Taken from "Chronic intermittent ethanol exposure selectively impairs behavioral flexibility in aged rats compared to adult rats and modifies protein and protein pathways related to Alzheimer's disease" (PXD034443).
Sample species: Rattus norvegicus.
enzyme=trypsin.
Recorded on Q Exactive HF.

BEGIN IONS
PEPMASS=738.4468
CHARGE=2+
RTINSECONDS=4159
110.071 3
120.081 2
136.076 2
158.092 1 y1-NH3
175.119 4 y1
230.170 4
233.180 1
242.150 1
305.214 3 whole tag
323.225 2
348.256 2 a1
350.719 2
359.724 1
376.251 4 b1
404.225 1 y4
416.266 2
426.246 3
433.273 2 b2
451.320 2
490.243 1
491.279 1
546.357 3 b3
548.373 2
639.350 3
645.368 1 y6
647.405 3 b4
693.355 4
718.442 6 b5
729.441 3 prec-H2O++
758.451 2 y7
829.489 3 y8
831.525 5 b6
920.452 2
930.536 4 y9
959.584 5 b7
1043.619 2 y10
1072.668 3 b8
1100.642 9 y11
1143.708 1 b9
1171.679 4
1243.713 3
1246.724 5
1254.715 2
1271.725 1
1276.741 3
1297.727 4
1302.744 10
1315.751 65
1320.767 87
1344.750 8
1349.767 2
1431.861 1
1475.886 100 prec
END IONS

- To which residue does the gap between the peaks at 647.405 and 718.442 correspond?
  Delta = 71.037; match: alanine (A) (residue mass 71.037).

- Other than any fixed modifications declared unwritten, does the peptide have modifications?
  Modified: yes (a TMTpro tag on the N-terminus).

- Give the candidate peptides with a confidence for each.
  [TMTpro]-AGLTALQLAASR
Confidence: 99%